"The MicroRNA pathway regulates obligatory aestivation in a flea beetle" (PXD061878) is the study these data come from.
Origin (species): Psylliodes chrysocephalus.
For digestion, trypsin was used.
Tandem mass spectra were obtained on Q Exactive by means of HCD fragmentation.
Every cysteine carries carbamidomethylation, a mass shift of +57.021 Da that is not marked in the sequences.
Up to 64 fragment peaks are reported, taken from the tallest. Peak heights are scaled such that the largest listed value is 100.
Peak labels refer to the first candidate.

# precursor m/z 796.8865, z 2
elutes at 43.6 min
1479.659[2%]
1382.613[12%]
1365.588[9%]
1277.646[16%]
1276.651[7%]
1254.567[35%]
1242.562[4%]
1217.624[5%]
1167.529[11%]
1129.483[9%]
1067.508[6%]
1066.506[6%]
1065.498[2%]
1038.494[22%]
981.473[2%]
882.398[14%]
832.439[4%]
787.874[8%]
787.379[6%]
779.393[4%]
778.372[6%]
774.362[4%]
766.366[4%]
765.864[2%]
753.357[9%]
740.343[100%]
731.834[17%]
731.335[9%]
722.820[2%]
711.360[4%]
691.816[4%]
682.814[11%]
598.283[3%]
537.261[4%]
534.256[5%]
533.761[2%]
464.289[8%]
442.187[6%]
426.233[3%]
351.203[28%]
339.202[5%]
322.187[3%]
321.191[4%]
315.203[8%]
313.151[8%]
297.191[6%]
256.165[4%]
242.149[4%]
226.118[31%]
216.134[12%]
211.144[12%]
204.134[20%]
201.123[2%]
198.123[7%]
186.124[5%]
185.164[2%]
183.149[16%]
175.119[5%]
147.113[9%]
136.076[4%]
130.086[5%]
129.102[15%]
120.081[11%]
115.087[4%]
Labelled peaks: 147.113 y(1) +K; 204.134 y(2) +G; 351.203 y(3) +F; 464.289 y(4) +I; 753.357 y(6) +CE; 882.398 y(7) +E; 981.473 y(8) +V; 1038.494 y(9) +G; 1167.529 y(10) +E; 1254.567 y(11) +S; 1382.613 y(12) +Q; 691.816 y(12) 2+; 1479.659 y(13) +P; 740.343 y(13) 2+; 211.144 b(2) +IP; 339.202 b(3) +Q; 426.233 b(4) +S; 711.360 b(7) +EGV; 1129.483 b(10) +ECE; 1242.562 b(11) +I; 129.102 y(1)-H2O; 130.086 y(1)-NH3; 186.124 y(2)-H2O; 1365.588 y(12)-NH3; 682.814 y(12)-H2O 2+; 731.335 y(13)-H2O 2+; 731.834 y(13)-NH3 2+; 321.191 b(3)-H2O; 537.261 b(5)-H2O; 183.149 a(2); 787.874 precursor-H2O 2+; 198.123 int. PQ-CO; 226.118 int. PQ; 313.151 int. PQS; 598.283 int. PQSEGV; 120.081 imm F
Candidate peptides:
  IPQSEGVECEIFGK: 99%
Modifications: only the fixed ones | Formula: C69H109N17O24S | Calculated mass: 1591.7552 Da | Mass error: +2.0 ppm | Share of listed intensity explained: 77% | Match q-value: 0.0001 | Order not shown by the fragments: C9-E10